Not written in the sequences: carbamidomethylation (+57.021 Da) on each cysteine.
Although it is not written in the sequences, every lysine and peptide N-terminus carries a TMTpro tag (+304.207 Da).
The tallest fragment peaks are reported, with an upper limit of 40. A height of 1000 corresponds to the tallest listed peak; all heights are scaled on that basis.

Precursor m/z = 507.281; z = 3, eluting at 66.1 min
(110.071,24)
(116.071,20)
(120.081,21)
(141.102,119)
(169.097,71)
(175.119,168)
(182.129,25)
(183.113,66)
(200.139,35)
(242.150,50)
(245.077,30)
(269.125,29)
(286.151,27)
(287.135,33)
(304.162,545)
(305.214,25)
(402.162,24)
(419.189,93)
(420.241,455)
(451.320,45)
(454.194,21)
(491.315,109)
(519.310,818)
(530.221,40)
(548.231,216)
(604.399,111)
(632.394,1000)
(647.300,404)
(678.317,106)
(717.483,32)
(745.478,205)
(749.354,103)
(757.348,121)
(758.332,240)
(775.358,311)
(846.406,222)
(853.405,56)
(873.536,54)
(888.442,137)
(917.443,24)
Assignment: DVLLQVEDER
Certainty: 0.99
Other contenders: none
PTMs: only the fixed ones
Calculated monoisotopic mass: 1518.8214 Da
Protein match: Myosin-9 (Myh9, Q62812)
Residues: 1847-1856
Measured neutral mass: 1518.821 Da
Peak labels: y1 175.119, internal-LQ 242.150, internal-ED 245.077, y2-H2O 286.151, y2-NH3 287.135, y2 304.162, tag ion 305.214, y3-NH3 402.162, y3 419.189, b1 420.241, a2 491.315, b2 519.310, y4-H2O 530.221, y4 548.231, a3 604.399, b3 632.394, y5 647.300, a4 717.483, b4 745.478, y6-H2O 757.348, y6-NH3 758.332, y6 775.358, b5 873.536, y7 888.442

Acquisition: Sample origin: Rattus norvegicus. Recorded for this sample: material: hippocampus; time: young adult (8 weeks old at start); tmt mix: ethanol gavage and water gavage rats; fraction: 13. enzyme=trypsin. Instrument used: Q Exactive HF.